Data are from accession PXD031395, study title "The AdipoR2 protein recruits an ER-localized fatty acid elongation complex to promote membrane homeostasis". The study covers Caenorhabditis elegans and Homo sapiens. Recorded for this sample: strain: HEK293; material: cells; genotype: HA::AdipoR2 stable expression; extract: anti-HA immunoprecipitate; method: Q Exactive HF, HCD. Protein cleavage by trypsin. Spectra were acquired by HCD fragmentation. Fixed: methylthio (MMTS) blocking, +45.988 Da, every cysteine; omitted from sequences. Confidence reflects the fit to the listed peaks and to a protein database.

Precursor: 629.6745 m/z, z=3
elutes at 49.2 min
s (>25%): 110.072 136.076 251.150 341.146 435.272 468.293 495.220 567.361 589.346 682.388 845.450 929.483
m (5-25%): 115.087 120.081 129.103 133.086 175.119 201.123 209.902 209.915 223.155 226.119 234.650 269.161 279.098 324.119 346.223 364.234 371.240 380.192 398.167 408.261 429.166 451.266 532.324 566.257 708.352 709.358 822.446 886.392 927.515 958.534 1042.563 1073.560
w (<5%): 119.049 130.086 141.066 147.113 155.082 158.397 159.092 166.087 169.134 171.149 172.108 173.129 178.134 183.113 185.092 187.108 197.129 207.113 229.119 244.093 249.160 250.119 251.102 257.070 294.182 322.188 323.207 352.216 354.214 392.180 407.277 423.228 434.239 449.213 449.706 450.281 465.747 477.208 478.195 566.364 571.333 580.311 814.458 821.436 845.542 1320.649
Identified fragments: 110.072: immonium H | 136.076: immonium Y | 155.082: internal PG | 169.134: internal VP-CO | 175.119: y1 | 197.129: internal VP | 201.123: internal DI-CO | 223.155: a2 | 226.119: internal PQ | 229.119: internal DI | 234.650: y4++ | 244.093: internal QD | 251.102: internal YD-CO | 251.150: b2 | 279.098: internal YD | 294.182: internal VPP | 341.146: internal PQD | 346.223: b3-H2O | 354.214: y3-NH3 | 364.234: b3 | 371.240: y3 | 380.192: internal PGPQ | 392.180: internal DIY | 398.167: internal GPQD | 407.277: a4 | 423.228: y7++ | 435.272: b4 | 450.281: y4-H2O | 451.266: y4-NH3 | 468.293: y4 | 495.220: internal PGPQD | 532.324: b5 | 567.361: y5 | 571.333: b6-H2O | 589.346: b6 | 682.388: y6 | 814.458: b8 | 845.450: y7 | 929.483: b9 | 958.534: y8 | 1042.563: b10 | 1073.560: y9 | 1320.649: b12
Top hit: HLLAPGPQDIYDVPPVR
Chance of being right: 0.99
Lower-ranked matches: nothing close
Chemical formula: C87H135N23O24; Theoretical neutral mass: 1886.0050 Da; Intensity explained: 81%; Bond coverage: 13 of 16; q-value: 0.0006; Observed mass: 1886.002 Da